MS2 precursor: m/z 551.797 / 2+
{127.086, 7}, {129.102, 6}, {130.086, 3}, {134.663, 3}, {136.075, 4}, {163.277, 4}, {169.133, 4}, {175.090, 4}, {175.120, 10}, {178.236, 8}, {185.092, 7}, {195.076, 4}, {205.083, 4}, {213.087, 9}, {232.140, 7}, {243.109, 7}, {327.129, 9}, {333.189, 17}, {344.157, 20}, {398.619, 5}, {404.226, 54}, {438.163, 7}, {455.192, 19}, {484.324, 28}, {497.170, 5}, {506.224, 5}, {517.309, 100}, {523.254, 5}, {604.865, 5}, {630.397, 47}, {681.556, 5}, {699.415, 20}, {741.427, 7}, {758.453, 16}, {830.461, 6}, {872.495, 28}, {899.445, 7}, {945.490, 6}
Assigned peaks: 175.120 is y1, 232.140 is y2, 333.189 is y3, 404.226 is y4, 517.309 is y5, 630.397 is y6, 758.453 is y7, 872.495 is y8, 741.427 is y7-NH3, 213.087 is b2-H2O, 327.129 is b3-H2O, 455.192 is b4-H2O, 243.109 is internal NQ, 344.157 is internal TNQ
Leading candidate: ETNQLLATGR
Posterior probability: 99%
Modifications: none; Chemical formula: C45H79N15O17; Theoretical neutral mass: 1101.5778 Da; Matched intensity: 68%; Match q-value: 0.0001; Protein: Acyl-coenzyme A thioesterase 13-like (LOC113493910, A0A7E5VHD9); Location: 126-135; Organism: Trichoplusia ni; Residues the ladder does not order: E1-T2

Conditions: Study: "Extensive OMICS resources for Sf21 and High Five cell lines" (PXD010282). Organisms in this study: Spodoptera frugiperda and Trichoplusia ni. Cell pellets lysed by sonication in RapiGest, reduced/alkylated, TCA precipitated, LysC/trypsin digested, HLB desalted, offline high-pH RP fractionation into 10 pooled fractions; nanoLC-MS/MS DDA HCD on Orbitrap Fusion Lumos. Protease for the digest: trypsin. These are deconvoluted peaks, so an ion of higher charge, the precursor included, can appear at its 1+ m/z.